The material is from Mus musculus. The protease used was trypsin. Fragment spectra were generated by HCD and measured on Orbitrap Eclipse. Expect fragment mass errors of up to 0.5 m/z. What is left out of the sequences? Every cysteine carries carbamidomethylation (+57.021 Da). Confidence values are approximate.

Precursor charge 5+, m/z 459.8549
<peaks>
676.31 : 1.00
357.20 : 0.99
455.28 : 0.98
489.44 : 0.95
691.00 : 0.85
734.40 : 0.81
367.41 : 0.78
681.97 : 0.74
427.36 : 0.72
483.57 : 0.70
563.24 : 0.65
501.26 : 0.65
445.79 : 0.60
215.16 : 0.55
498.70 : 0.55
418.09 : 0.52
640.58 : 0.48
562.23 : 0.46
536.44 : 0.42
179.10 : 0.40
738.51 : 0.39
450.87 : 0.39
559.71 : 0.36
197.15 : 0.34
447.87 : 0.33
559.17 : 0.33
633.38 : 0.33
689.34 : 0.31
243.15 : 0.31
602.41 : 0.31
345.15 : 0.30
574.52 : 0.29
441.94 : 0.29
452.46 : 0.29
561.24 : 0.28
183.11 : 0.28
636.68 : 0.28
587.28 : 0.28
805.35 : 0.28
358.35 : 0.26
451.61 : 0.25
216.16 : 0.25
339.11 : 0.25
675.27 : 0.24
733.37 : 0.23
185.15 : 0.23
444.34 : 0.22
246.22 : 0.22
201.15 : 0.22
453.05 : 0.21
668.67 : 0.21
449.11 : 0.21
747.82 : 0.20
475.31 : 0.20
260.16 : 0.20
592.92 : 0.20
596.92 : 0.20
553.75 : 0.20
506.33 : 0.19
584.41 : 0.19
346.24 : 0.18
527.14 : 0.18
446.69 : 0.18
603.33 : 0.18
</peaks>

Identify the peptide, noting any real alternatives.
- PVETHNLHTLHTILSTGSPLK	confident

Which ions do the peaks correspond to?
| m/z | ion |
|---|---|
| 260.16 | y2 |
| 357.20 | y3 |
| 444.34 | y4 |
| 501.26 | y5 |
| 602.41 | y6 |
| 689.34 | y7 |
| 197.15 | b2 |
| 640.58 | b11 2+ |
| 691.00 | b12 2+ |
| 747.82 | b13 2+ |
| 584.41 | y6-H2O |
| 427.36 | b4 or b11 3+ |
| 358.35 | y3 iso1 |

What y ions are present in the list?
y2, y3, y4, y5, y6 and y7.

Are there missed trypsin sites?
Zero missed sites.

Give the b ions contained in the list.
b2, b11, b12 and b13.

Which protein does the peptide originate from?
Acetoacetyl-CoA synthetase (Aacs, Q9D2R0), residues 395 to 415.